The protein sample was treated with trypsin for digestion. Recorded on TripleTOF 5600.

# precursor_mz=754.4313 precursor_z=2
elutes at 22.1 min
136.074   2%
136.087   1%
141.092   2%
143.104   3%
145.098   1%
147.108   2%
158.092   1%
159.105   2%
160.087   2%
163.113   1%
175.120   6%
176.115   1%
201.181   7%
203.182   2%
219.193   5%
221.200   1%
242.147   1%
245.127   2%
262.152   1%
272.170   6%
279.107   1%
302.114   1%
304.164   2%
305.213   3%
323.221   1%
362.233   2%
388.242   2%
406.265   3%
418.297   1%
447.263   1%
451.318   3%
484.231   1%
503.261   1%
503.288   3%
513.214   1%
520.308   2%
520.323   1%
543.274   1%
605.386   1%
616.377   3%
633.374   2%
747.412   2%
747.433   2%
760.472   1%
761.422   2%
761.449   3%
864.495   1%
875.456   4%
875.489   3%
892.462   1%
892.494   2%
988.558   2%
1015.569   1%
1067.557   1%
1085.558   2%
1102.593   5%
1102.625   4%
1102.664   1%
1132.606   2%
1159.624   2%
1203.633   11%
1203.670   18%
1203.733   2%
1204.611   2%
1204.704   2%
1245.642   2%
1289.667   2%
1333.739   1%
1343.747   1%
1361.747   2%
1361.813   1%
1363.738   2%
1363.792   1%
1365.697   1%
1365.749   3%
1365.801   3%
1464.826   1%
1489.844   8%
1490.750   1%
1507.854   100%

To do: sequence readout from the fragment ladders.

The precursor m/z of 754.4313 at charge 2+ translates to a neutral mass of 1506.848 Da.

y ions read from the C-terminal end; the starting point is water plus a proton (19.018):
y1 175.120: +156.102 = R
y2 262.152: +87.032 = S
y? 503.288: +241.136 = a gap consistent with L/I + Q
y? 616.377: +113.089 = L/I
y? 747.412: +131.035 = M
y? 875.489: +128.077 = Q
y? 988.558: +113.069 = L/I
y? 1102.593: +114.035 = N
Taking the last y ion from MH+ leaves 405.26 = T with the terminal +304.21

Start at 1.007 (a proton) and follow the b series from the N-terminus:
b1 406.265: +405.258 = T with the terminal +304.21
b2 520.308: +114.043 = N
b4 761.449: +241.141 = a gap consistent with L/I + Q
b5 892.494: +131.045 = M
b? 1333.739: +441.245 = an open gap
End of the b ladder to MH+ - H2O: 156.11 = R

The steps fix (+304.21)-TNLQML[gap 241.136]SR, where a mass stands for residues that they leave open. Leu and Ile weigh the same, so both are written L.

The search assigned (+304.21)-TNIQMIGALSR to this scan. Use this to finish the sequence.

241.136: GAL, 241.143 by calculation
Whole peptide: calculated 1506.850 Da, measured 1506.848.

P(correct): 99%
What each peak is: {"y1": 175.120, "y2": 262.152, "y5": 503.288, "y6": 616.377, "y7": 747.412, "y8": 875.489, "y9": 988.558, "y10": 1102.593, "b1": 406.265, "b2": 520.308, "b4": 761.449, "b5": 892.494, "b10": 1333.739, "y1-NH3": 158.092, "y2-NH3": 245.127, "y10-NH3": 1085.558, "b5-NH3": 875.456, "a3": 605.386, "a5": 864.495, "precursor": 1507.854, "intact tag": 305.213}